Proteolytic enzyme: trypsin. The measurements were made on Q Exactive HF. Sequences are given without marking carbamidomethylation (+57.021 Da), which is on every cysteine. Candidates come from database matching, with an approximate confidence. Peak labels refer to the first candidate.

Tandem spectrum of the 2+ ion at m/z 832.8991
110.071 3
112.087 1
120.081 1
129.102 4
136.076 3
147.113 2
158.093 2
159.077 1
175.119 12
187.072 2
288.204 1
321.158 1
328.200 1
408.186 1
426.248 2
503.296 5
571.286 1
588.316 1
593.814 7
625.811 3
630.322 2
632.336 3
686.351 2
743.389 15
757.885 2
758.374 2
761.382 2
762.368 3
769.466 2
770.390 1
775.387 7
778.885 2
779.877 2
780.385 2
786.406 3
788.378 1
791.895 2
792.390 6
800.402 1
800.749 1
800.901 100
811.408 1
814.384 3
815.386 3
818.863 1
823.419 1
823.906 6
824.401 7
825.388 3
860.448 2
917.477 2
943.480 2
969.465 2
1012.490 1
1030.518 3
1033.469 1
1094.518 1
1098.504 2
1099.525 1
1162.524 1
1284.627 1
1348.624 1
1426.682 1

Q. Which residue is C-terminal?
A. Arginine, symbol R.

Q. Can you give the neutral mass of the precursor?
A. (m/z − 1.00728) × 2 = 1663.784 Da.

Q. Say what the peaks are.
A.
175.119  y1
288.204  y2
503.296  y5
632.336  y6
761.382  y7
860.448  y8
1094.518  y10
625.811  y11 2+
775.387  y14 2+
187.072  b2
571.286  b5
1033.469  b9
158.093  y1-NH3
328.200  y3-NH3
1030.518  y10-CH4SO
593.814  y11-CH4SO 2+
1348.624  y12-NH3
743.389  y14-CH4SO 2+
969.465  b9-CH4SO
1098.504  b10-CH4SO
1426.682  b14-CH4SO
159.077  a2
800.901  prec-CH4SO 2+
823.906  prec-H2O 2+
112.087  imm(R-NH3)
824.401  prec-H2O 2+ isotope

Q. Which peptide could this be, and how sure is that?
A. DALDRSM[+15.9949]VEEGTGLR
How sure: 99%